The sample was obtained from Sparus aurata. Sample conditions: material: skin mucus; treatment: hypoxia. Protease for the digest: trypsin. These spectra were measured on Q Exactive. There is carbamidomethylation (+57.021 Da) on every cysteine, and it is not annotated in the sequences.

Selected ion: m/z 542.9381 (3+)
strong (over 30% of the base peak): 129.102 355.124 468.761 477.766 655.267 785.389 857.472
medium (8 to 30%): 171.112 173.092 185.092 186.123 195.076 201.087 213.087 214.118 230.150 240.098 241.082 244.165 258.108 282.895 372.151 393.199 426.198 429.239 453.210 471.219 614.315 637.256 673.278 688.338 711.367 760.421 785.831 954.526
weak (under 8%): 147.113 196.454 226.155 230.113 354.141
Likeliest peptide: QENVSDPPSEATKPK
ID confidence: 99%
Elemental formula: C68H111N19O27 | Precursor error: +1.7 ppm | Bond coverage: 8 of 14 | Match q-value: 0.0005 | Protein's organism: Sparus aurata | Observed mass: 1625.792 Da | Peptide ends: one end was not made by the enzyme | Residues whose order the peaks leave open: Q1-E2, S5-D6, S9-K13
Assigned peaks: 129.102: y1-H2O | 147.113: y1 | 173.092: internal AT | 185.092: internal PS | 186.123: internal NV-CO | 201.087: internal EA | 213.087: internal DP | 214.118: internal NV | 226.155: y2-H2O | 230.113: a2 | 230.150: internal TK | 240.098: b2-H2O | 241.082: b2-NH3 | 244.165: y2 | 258.108: b2 | 354.141: b3-H2O | 355.124: b3-NH3 | 372.151: b3 | 429.239: y8^2+ | 453.210: b4-H2O | 468.761: y9-H2O^2+ | 471.219: b4 | 477.766: y9^2+ | 614.315: internal PSEATK | 655.267: b6-H2O | 673.278: b6 | 760.421: y7 | 857.472: y8 | 954.526: y9